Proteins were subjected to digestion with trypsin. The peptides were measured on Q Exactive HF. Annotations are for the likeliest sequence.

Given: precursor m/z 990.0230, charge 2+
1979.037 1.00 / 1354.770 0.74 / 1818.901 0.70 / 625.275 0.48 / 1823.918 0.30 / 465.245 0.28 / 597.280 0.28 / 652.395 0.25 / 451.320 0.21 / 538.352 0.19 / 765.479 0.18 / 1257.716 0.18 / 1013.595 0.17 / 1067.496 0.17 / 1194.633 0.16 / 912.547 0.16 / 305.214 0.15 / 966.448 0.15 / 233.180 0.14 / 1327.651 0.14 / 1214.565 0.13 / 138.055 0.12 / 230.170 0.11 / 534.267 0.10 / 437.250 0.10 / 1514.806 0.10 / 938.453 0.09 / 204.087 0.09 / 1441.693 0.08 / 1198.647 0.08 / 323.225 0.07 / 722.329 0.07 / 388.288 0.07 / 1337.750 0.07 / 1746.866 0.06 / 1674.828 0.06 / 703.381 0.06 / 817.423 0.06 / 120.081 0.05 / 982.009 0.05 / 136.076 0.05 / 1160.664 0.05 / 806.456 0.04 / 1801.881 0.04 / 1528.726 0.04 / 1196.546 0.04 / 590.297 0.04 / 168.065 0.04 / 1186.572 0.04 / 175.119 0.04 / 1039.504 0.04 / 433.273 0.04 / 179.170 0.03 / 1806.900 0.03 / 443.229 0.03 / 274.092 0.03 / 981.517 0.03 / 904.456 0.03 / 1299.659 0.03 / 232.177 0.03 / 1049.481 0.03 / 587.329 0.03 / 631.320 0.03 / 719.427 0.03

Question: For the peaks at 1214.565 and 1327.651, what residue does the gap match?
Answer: The distance between the peaks is 113.086, which fits the residue mass of leucine or isoleucine (L/I), 113.084.

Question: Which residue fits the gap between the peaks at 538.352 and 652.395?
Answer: Difference 114.043, in line with asparagine (N) (residue mass 114.043).

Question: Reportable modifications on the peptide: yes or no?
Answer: Yes, it bears a TMTpro tag on the N-terminus, carbamidomethylation on C1, carbamidomethylation on C2 and a TMTpro tag on K11.

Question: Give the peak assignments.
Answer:
| m/z | ion |
|---|---|
| 451.320 | y1 |
| 538.352 | y2 |
| 652.395 | y3 |
| 765.479 | y4 |
| 912.547 | y5 |
| 1013.595 | y6 |
| 1160.664 | y7 |
| 1257.716 | y8 |
| 1354.770 | y9 |
| 1514.806 | y10 |
| 465.245 | b1 |
| 625.275 | b2 |
| 722.329 | b3 |
| 966.448 | b5 |
| 1067.496 | b6 |
| 1214.565 | b7 |
| 1327.651 | b8 |
| 1441.693 | b9 |
| 1528.726 | b10 |
| 1337.750 | y9-17 |
| 1049.481 | b6-18 |
| 1196.546 | b7-18 |
| 437.250 | a1 |
| 597.280 | a2 |
| 938.453 | a5 |
| 1039.504 | a6 |
| 1186.572 | a7 |
| 1299.659 | a8 |
| 981.517 | prec-17^2 |
| 1979.037 | prec |
| 443.229 | internal PPFT |
| 590.297 | internal PPFTF |
| 703.381 | internal PPFTFL |
| 120.081 | immonium F |
| 305.214 | tag ion |

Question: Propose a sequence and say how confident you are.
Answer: [TMTpro]-C[Carbamidomethyl]C[Carbamidomethyl]PPFTFLNSK[TMTpro]
Estimated confidence: confident

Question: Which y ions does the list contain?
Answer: y1, y2, y3, y4, y5, y6, y7, y8, y9 and y10.

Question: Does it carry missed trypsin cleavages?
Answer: None present.